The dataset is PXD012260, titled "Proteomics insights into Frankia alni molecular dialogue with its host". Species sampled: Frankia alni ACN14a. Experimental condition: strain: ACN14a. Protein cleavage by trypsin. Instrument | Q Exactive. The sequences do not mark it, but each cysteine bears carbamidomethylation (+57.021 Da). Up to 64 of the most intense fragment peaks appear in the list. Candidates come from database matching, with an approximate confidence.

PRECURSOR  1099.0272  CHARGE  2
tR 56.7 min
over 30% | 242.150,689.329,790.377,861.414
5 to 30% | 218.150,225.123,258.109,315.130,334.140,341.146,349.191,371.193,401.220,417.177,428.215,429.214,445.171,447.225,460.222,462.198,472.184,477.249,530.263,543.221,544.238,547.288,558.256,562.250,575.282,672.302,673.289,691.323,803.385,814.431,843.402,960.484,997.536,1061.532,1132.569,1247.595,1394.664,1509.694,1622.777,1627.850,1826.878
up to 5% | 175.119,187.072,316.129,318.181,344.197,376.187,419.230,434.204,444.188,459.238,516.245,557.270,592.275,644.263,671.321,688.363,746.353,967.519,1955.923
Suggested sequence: IQEGFLDFDATVATPDQMAK
How sure: 0.99
Modified residues: none; Elemental formula: C97H149N23O33S; Calculated mass: 2196.0409 Da; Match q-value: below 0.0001; Taxon: Frankia alni; Measured neutral mass: 2196.040 Da
Peak assignments: internal EG = 187.072, y2 = 218.150, b2-NH3 = 225.123, b2 = 242.150, internal QE = 258.109, internal QEG = 315.130, internal EGF-H2O = 316.129, internal GFL = 318.181, internal EGF = 334.140, internal PDQ = 341.146, y3 = 349.191, b3 = 371.193, internal FLD = 376.187, b4 = 428.215, internal EGFL = 447.225, y4-H2O = 459.238, y4-NH3 = 460.222, internal QEGF = 462.198, internal PDQM = 472.184, y4 = 477.249, internal PDQMA = 543.221, a5 = 547.288, b5-H2O = 557.270, b5-NH3 = 558.256, b5 = 575.282, y5 = 592.275, y6-H2O = 671.321, y6-NH3 = 672.302, b6 = 688.363, y6 = 689.329, y7 = 790.377, y8-H2O = 843.402, y8 = 861.414, y9 = 960.484, y10 = 1061.532, y11 = 1132.569, y12 = 1247.595, y13 = 1394.664, y14 = 1509.694, y15 = 1622.777, y17 = 1826.878, y18 = 1955.923